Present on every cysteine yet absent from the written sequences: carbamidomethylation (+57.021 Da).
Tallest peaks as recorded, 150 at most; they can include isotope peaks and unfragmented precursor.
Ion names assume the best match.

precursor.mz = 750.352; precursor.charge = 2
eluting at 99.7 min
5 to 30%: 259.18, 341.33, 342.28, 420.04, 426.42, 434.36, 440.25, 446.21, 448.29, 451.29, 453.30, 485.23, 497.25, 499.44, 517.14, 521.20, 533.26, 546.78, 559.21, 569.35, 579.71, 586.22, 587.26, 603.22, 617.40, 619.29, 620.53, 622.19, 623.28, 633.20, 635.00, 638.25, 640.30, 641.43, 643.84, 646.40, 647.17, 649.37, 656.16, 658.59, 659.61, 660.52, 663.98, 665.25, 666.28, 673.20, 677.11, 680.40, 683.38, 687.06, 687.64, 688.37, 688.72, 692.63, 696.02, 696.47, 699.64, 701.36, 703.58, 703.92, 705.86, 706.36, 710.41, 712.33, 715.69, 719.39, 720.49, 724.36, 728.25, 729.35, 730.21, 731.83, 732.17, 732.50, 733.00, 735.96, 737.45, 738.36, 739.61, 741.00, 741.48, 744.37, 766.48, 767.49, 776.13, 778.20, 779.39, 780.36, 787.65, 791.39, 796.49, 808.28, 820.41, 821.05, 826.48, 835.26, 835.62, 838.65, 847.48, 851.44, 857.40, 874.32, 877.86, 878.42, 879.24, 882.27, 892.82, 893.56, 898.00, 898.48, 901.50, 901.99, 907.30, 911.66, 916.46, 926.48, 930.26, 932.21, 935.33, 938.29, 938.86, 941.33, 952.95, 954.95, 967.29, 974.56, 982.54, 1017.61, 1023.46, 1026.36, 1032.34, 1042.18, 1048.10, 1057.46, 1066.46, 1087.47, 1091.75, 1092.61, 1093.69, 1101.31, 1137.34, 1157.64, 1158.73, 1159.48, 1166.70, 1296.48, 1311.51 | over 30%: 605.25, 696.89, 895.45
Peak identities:
* 605.25 = b(6)
* 895.45 = y(9)
* 741.48 = prec-H2O^2
* 1066.46 = b(10)
* 791.39 = y(8)-NH3
* 587.26 = b(6)-H2O
* 878.42 = y(9)-NH3
* 533.26 = y(6)
* 808.28 = y(8)
* 1137.34 = b(11)
* 680.40 = y(7)
* 820.41 = b(8)
* 434.36 = y(5)
* 967.29 = b(9)
* 879.24 = y(9)-NH3+i
* 1311.51 = b(13)
Ranked matches:
* SAEM[Oxidation]GISQFVASSVA, 0.90
Monoisotopic mass: 1498.6974 Da
Backbone bonds with an ion: 7 of 14
Protein's organism: Prymnesium parvum
Neutral mass: 1498.689 Da

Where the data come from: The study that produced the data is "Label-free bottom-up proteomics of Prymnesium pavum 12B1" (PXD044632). The sample is from Prymnesium parvum. Sample conditions: strain: 12B1; material: lyophilized cell pellet; extract: tryptic peptides (urea/SDS lysate). Digestion was done with trypsin. The fragmentation method was CID, and the measurements were made on Orbitrap Fusion. Fragment masses are of low resolution, good to about 0.5 m/z.